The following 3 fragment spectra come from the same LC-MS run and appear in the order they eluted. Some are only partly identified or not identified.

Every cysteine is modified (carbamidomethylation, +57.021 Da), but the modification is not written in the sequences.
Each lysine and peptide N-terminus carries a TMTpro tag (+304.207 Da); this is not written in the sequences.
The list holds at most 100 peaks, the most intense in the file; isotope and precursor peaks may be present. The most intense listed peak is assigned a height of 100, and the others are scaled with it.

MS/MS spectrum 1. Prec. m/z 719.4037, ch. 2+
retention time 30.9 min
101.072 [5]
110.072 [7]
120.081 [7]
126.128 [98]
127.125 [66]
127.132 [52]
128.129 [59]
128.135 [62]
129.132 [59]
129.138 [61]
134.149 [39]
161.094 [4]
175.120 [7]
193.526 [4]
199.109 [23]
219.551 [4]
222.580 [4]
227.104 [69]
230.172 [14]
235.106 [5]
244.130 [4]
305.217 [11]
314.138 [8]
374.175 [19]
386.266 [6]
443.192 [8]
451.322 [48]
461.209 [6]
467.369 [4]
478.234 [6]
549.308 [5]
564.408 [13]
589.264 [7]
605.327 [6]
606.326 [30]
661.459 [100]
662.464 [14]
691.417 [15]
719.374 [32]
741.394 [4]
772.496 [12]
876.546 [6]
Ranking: no confident match

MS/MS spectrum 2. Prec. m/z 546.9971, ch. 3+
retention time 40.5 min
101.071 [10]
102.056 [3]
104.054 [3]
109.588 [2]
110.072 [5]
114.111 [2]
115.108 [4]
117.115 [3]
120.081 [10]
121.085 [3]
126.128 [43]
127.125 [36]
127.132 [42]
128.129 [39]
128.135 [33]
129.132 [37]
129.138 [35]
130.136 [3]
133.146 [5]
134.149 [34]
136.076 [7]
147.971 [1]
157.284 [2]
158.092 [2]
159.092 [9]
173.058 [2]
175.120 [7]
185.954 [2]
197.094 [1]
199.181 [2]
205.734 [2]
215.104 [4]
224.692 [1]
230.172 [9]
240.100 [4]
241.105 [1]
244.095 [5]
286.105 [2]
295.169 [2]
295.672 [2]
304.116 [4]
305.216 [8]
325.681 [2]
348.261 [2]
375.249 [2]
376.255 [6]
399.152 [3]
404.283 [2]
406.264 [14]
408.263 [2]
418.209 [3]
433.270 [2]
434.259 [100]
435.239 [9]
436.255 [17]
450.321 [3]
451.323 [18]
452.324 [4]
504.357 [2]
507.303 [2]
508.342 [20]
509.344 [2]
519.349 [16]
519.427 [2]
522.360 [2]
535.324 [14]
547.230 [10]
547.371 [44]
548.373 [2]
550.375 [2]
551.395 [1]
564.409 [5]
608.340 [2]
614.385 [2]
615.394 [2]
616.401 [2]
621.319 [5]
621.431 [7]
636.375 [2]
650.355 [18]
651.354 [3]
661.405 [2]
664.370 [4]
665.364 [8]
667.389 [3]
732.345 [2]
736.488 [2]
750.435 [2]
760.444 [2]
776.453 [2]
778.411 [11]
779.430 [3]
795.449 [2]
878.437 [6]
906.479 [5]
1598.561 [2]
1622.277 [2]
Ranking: no confident match

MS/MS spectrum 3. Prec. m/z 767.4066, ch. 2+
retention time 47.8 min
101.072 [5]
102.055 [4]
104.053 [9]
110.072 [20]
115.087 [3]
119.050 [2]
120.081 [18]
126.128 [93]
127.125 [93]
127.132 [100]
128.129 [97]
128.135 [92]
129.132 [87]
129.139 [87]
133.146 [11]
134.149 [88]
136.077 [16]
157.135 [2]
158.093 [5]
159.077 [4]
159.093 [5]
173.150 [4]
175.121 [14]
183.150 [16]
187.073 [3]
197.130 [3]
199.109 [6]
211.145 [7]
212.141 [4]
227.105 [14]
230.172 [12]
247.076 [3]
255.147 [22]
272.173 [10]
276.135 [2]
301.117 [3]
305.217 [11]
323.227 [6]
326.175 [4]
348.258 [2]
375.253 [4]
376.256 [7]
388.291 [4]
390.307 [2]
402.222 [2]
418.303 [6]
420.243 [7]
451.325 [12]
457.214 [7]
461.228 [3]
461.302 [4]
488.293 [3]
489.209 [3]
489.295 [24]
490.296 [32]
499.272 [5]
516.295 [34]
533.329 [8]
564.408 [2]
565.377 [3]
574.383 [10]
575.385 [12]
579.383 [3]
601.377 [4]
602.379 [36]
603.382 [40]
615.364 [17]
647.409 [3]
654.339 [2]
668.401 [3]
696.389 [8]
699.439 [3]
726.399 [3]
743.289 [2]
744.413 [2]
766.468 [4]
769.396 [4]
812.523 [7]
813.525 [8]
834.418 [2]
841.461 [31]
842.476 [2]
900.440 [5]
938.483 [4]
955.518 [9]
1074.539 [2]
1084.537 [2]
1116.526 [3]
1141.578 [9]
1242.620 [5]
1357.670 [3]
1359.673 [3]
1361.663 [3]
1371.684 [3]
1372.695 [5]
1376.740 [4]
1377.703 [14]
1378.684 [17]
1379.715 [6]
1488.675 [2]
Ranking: no confident match
A peptide near this m/z would explain some peaks: ANIPIMDTGENPEVPFPR, 3+, precursor 767.74. Ions: y1 175.121, y2 272.173, b2 490.296, y4 516.295, b3 603.382, y5 615.364, y7 841.461, y9 1084.537, y11 1242.620, y13 1488.675

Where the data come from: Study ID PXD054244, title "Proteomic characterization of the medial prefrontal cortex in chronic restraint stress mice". The sample derives from Mus musculus. Sample details: material: medial prefrontal cortex. Proteolysis was carried out with trypsin. The measurements were made on Orbitrap Fusion Lumos.